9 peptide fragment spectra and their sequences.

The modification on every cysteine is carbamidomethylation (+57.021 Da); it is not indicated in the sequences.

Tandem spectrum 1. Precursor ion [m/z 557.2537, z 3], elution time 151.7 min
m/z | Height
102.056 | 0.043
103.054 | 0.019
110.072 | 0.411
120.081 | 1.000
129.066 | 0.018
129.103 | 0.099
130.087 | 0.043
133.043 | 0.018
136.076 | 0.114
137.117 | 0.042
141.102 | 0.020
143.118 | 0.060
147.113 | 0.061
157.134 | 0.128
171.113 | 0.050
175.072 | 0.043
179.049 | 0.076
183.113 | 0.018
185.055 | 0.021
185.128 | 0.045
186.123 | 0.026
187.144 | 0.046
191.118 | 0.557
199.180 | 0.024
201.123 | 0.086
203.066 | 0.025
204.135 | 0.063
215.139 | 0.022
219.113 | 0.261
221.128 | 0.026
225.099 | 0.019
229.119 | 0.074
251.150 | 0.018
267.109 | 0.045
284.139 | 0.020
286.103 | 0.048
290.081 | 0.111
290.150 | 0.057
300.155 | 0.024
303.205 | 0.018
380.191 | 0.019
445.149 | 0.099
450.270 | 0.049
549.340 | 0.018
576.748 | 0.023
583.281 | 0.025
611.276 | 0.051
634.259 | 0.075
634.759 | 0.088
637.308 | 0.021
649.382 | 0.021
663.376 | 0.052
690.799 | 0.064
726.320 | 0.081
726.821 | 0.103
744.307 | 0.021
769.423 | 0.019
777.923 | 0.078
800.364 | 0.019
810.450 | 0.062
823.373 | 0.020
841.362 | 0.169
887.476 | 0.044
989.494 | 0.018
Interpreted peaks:
* 102.06 = immonium E
* 110.07 = immonium H
* 120.08 = immonium F
* 133.04 = immonium C(cam)
* 157.13 = int AI-CO
* 175.07 = int SS
* 179.05 = y1
* 185.06 = int DS-H2O
* 185.13 = int AI
* 191.12 = a2
* 201.12 = int ID-CO
* 203.07 = int DS
* 219.11 = b2
* 225.10 = int SH
* 229.12 = int ID
* 251.15 = int LH
* 267.11 = int HE
* 284.14 = int PW
* 290.08 = y2-H2O
* 290.15 = b3
* 300.16 = int AID
* 380.19 = int LHE
* 445.15 = y3
* 576.75 = y9 2+
* 634.26 = y10 2+
* 634.76 = y10 2+ 13C
* 690.80 = y11 2+
* 726.32 = y12 2+
* 726.82 = y12 2+ 13C
* 744.31 = y5
* 841.36 = y6
Leading candidate: AFAIDSSHPWLHEC - 0.99

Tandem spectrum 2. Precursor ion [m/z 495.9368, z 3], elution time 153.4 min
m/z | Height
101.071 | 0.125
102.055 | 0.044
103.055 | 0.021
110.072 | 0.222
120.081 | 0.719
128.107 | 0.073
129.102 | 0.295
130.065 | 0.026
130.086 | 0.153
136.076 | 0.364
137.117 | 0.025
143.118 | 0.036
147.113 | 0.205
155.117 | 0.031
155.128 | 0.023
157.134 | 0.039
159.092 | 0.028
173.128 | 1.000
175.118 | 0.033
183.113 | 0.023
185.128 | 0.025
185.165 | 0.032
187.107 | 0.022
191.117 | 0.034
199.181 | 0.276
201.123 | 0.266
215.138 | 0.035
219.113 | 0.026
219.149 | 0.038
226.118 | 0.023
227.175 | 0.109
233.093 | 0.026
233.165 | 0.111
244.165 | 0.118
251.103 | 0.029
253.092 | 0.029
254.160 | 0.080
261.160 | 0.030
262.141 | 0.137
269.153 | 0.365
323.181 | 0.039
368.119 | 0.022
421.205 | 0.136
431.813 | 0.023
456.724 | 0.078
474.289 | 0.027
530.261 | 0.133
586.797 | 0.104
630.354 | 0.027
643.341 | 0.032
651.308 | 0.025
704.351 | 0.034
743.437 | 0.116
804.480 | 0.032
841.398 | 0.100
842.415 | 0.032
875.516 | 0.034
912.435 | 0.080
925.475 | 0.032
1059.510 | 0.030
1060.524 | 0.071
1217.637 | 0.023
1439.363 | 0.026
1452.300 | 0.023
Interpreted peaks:
* 110.07 = immonium H
* 120.08 = immonium F
* 129.10 = y1-H2O
* 130.09 = y1-NH3
* 147.11 = y1
* 173.13 = a2
* 183.11 = b2-H2O
* 191.12 = int FA-CO
* 199.18 = int IL-CO
* 201.12 = b2
* 219.11 = int FA
* 227.18 = int IL
* 233.17 = int LF-CO
* 253.09 = int HN(deam)
* 261.16 = int LF
* 262.14 = y2
* 368.12 = int HN(deam)D
* 421.21 = y7 2+
* 456.72 = y8 2+
* 474.29 = y4
* 530.26 = y9 2+
* 586.80 = y10 2+
* 643.34 = y11 2+
* 704.35 = y6
* 841.40 = y7
* 912.44 = y8
* 1059.51 = y9
Leading candidate: TVILFAHN(deam)DLVDK - 0.99

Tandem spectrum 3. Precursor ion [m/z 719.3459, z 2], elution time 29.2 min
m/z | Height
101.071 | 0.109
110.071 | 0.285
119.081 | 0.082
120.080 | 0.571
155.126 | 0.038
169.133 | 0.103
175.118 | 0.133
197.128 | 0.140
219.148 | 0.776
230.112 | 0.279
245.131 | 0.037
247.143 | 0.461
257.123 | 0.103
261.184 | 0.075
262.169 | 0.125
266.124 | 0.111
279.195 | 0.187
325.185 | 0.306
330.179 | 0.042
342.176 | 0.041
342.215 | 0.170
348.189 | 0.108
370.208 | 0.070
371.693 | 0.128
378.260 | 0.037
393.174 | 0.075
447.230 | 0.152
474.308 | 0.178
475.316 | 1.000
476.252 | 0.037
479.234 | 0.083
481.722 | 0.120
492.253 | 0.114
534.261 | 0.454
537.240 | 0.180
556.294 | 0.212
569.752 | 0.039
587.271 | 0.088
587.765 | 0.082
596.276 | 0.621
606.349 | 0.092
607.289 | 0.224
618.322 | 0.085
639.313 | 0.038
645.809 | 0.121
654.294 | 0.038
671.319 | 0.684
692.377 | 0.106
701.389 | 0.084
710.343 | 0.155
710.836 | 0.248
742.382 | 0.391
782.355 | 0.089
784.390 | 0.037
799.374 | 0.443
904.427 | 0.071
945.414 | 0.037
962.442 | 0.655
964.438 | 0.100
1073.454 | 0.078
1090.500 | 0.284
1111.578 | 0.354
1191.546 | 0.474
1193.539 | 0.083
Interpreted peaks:
* 101.07 = immonium Q
* 110.07 = immonium H
* 120.08 = immonium F
* 175.12 = y1
* 219.15 = a2
* 230.11 = int TQ
* 247.14 = b2
* 266.12 = int QH
* 330.18 = b3-H2O
* 348.19 = b3
* 393.17 = int TQY
* 447.23 = y4
* 476.25 = b4
* 481.72 = y8 2+
* 534.26 = y5
* 537.24 = y9-NH3 2+
* 587.27 = y10-H2O 2+
* 587.77 = y10-NH3 2+
* 596.28 = y10 2+
* 639.31 = b5
* 645.81 = y11 2+
* 654.29 = y6-NH3
* 671.32 = y6
* 710.34 = precursor-H2O 2+
* 710.84 = precursor-NH3 2+
* 782.36 = y7-NH3
* 799.37 = y7
* 904.43 = b7
* 945.41 = y8-NH3
* 962.44 = y8
* 1090.50 = y9
* 1191.55 = y10
Leading candidate: FVTQYQHSSGQR - 0.99

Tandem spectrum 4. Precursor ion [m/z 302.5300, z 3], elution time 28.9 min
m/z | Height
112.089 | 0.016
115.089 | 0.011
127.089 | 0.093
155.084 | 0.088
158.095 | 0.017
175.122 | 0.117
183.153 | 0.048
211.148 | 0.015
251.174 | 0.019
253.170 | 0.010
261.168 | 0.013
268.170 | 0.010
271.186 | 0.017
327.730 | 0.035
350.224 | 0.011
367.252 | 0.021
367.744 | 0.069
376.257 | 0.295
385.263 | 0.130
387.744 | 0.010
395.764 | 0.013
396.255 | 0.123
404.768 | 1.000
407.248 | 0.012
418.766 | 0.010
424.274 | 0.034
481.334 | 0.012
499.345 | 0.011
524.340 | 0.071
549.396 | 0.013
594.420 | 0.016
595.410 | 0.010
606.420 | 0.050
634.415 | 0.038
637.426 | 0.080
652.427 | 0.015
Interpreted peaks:
* 112.09 = immonium R-NH3
* 127.09 = a2
* 155.08 = b2
* 158.10 = y1-NH3
* 175.12 = y1
* 183.15 = int PI-CO
* 211.15 = int PI
* 251.17 = y6 3+
* 261.17 = b5 2+
* 268.17 = int GPI
* 271.19 = y4 2+
* 327.73 = y5 2+
* 367.25 = y3-H2O
* 367.74 = y6-NH3 2+
* 376.26 = y6 2+
* 385.26 = y3
* 396.26 = y7-NH3 2+
* 404.77 = y7 2+
* 424.27 = int GPIR
* 524.34 = y4-NH3
* 637.43 = y5-NH3
Leading candidate: PGPIRPIR - 0.99

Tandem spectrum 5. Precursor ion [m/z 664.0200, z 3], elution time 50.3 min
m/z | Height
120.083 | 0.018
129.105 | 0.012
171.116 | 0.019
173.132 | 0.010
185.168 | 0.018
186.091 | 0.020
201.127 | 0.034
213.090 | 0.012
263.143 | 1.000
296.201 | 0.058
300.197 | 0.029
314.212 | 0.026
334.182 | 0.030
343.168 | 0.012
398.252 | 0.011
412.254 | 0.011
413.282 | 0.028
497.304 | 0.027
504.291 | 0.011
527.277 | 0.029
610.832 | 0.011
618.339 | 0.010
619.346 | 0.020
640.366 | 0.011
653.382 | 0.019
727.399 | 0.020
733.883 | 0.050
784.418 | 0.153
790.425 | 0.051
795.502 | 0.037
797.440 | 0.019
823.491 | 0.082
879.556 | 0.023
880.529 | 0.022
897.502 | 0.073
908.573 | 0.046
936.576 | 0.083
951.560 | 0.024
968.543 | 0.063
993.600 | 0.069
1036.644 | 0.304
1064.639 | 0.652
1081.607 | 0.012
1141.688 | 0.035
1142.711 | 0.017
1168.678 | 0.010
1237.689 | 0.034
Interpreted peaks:
* 527.28 = y5
* 640.37 = y6
* 727.40 = y7
* 784.42 = y8
* 897.50 = y9
* 968.54 = y10
Leading candidate: (carb)-SLVLGGDHSLAIGSISGHAR - 0.90

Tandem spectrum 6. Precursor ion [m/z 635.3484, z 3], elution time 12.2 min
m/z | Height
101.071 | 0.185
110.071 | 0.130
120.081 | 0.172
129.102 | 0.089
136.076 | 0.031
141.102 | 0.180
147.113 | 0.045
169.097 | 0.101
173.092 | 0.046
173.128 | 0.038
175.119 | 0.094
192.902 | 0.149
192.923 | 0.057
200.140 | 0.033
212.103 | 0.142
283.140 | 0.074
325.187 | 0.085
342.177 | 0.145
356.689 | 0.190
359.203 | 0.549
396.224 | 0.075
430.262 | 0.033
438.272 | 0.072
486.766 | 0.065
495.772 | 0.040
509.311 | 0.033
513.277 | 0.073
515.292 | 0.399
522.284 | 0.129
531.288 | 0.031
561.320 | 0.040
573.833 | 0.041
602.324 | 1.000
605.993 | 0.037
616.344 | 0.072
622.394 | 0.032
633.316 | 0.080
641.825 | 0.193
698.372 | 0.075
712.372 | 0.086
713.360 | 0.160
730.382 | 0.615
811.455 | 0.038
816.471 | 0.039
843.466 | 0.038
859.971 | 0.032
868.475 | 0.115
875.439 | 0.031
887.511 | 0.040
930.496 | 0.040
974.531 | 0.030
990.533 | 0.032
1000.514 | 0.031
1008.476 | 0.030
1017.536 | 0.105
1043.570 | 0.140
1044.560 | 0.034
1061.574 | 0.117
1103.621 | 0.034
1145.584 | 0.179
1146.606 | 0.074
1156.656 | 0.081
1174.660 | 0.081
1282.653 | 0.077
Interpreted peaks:
* 101.07 = immonium Q
* 136.08 = immonium Y
* 175.12 = y1
* 342.18 = y3-NH3
* 356.69 = y7-H2O 2+
* 359.20 = y3
* 515.29 = y5
* 522.28 = b10-H2O 2+
* 531.29 = b10 2+
* 602.32 = y6
* 712.37 = y7-H2O
* 713.36 = y7-NH3
* 730.38 = y7
* 816.47 = b7
* 843.47 = y8
* 887.51 = b8
* 930.50 = y9
* 974.53 = b9
* 1000.51 = y10-NH3
* 1017.54 = y10
* 1043.57 = b10-H2O
* 1061.57 = b10
* 1156.66 = b11-H2O
* 1174.66 = b11
Leading candidate: (carb)-PKSLIYAASSLQSGVPSR - 0.90

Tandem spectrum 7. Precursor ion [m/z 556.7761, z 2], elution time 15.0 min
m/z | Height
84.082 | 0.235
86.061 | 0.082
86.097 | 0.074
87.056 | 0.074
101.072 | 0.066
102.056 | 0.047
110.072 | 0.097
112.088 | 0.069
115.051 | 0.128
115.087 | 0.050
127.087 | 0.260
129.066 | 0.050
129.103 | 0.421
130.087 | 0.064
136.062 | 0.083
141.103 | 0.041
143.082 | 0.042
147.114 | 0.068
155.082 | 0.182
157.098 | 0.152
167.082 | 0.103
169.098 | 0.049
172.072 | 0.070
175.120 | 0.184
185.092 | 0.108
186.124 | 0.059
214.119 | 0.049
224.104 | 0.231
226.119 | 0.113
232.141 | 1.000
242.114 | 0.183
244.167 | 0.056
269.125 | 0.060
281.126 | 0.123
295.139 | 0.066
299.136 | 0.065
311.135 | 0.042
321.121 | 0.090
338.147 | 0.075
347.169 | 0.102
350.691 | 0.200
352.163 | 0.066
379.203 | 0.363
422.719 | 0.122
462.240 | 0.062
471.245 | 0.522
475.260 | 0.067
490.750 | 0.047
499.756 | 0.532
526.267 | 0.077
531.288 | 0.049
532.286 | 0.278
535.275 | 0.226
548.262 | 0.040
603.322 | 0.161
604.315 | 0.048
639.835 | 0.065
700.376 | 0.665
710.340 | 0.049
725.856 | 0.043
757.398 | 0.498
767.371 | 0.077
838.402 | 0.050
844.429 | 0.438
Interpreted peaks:
* 84.08 = immonium K-NH3
* 87.06 = a1
* 101.07 = int AG-CO
* 112.09 = immonium R-NH3
* 115.05 = b1
* 127.09 = int GP-CO
* 129.07 = int AG
* 141.10 = int PA-CO
* 155.08 = int GP
* 157.10 = int PS-CO
* 167.08 = int PS-H2O
* 169.10 = int PA
* 172.07 = b2
* 175.12 = y1
* 185.09 = int PS
* 186.12 = int GK
* 224.10 = int GPS-H2O
* 226.12 = int GPA
* 232.14 = y2
* 242.11 = int GPS
* 269.13 = b3
* 299.14 = int GPSG
* 338.15 = b4-H2O
* 347.17 = y3
* 350.69 = y7 2+
* 379.20 = y8 2+
* 422.72 = y9 2+
* 462.24 = y10-H2O 2+
* 471.25 = y10 2+
* 475.26 = y4
* 490.75 = y11-H2O 2+
* 499.76 = y11 2+
* 526.27 = int PAGKDG
* 532.29 = y5
* 548.26 = precursor-NH3 2+
* 603.32 = y6
* 700.38 = y7
* 757.40 = y8
* 844.43 = y9
Leading candidate: (carb)-AGPSGPAGKDGR - 0.99

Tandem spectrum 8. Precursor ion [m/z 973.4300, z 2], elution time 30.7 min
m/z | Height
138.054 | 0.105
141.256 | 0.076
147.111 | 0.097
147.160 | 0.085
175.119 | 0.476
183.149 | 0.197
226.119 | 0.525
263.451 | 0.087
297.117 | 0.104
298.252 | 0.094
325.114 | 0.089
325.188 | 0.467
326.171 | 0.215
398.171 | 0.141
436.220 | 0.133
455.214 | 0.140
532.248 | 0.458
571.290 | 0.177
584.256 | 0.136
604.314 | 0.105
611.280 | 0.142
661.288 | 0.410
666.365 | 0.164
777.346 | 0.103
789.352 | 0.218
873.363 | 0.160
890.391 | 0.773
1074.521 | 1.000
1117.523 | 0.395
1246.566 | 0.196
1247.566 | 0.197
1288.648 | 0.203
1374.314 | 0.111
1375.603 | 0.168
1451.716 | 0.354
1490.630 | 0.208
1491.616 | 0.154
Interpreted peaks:
* 175.12 = y1
* 325.11 = b3-NH3
* 326.17 = int PLD
* 455.21 = int PLDE
* 532.25 = y4
* 584.26 = int PLDEE
* 661.29 = y5
* 789.35 = y6
* 873.36 = y7-NH3
* 890.39 = y7
* 1117.52 = y9
* 1246.57 = y10
* 1247.57 = y10 13C
* 1375.60 = y11
* 1490.63 = y12
Leading candidate: (carb)-NSPLDEENLTQENQDR picked at isotope +1 - 0.85

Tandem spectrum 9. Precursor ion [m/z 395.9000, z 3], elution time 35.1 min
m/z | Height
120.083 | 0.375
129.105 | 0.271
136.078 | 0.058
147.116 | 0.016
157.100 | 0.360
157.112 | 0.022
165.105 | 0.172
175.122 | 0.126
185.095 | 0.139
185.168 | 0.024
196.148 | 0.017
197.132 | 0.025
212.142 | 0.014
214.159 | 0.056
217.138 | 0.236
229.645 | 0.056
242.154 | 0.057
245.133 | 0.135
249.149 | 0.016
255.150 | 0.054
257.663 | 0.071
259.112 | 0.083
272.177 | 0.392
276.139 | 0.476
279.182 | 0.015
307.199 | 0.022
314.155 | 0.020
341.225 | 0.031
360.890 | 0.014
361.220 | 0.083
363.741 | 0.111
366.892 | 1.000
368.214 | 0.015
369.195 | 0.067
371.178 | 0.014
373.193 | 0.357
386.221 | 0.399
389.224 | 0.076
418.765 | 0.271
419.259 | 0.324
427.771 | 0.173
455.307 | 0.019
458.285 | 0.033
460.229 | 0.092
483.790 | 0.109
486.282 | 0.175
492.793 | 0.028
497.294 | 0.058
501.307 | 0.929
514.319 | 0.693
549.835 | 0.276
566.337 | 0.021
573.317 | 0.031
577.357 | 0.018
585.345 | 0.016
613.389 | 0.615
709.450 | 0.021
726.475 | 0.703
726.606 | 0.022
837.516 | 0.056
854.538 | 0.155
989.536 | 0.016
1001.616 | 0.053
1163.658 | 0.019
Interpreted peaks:
* 120.08 = immonium F
* 157.10 = a2
* 157.11 = y1-H2O
* 175.12 = y1
* 185.10 = b2
* 214.16 = int QI-CO
* 217.14 = int PF-CO
* 242.15 = int QI
* 245.13 = int PF
* 249.15 = y4-NH3 2+
* 255.15 = y2-NH3
* 257.66 = y4 2+
* 272.18 = y2
* 276.14 = int FQ
* 307.20 = y5 2+
* 314.16 = b3-H2O
* 341.23 = int QIV
* 363.74 = y6 2+
* 366.89 = y9 3+
* 369.20 = y3-NH3
* 373.19 = int PFQ
* 386.22 = y3
* 389.22 = int FQI
* 419.26 = y7-NH3 2+
* 427.77 = y7 2+
* 455.31 = int IVKN
* 460.23 = b4
* 486.28 = int PFQI
* 492.79 = y8-NH3 2+
* 497.29 = y4-NH3
* 501.31 = y8 2+
* 514.32 = y4
* 549.84 = y9 2+
* 573.32 = b5
* 613.39 = y5
* 709.45 = y6-NH3
* 726.48 = y6
* 837.52 = y7-NH3
* 854.54 = y7
* 1001.62 = y8
Leading candidate: SPFQIVKNPR - 0.99

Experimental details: The sample was obtained from Homo sapiens. Peptides were fragmented with HCD.